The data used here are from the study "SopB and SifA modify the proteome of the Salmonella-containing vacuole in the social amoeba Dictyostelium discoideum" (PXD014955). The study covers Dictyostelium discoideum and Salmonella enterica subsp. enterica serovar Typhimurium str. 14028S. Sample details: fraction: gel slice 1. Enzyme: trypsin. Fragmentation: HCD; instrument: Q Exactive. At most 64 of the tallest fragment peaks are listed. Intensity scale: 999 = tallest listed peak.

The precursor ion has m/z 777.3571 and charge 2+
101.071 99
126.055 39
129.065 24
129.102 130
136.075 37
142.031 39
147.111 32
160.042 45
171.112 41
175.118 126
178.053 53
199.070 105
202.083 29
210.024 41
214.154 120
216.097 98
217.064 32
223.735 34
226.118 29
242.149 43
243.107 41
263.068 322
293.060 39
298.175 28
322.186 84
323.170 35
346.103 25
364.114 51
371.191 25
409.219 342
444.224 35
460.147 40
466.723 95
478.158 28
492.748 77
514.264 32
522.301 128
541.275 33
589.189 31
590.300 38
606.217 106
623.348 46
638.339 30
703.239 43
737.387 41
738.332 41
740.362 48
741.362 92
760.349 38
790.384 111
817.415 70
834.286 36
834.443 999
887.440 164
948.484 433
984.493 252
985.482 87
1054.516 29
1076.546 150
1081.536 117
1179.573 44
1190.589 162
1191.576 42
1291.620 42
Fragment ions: y(1) (175.118), y(2) (322.186), y(3) (409.219), y(4) (522.301), y(5) (623.348), y(6) (737.387), y(7) (834.443), y(8) (948.484), y(9) (1076.546), y(10) (1190.589), y(11) (1291.620), b(2) (263.068), b(3) (364.114), b(4) (478.158), b(5) (606.217), y(7)-NH3 (817.415), b(2)-CH4SO (199.070), b(3)-H2O (346.103), b(4)-H2O (460.147), b(5)-NH3 (589.189), b(6)-NH3 (703.239), TN internal (216.097), NQ internal (243.107), immonium Q (101.071)
Leading candidate: M[Oxidation]DTNQNPNTLSFR
Reliability: 0.99
Mods: oxidation on M1
Chemical formula: C63H100N20O24S
Bonds covered: 11 of 12
Protein's organism: Dictyostelium discoideum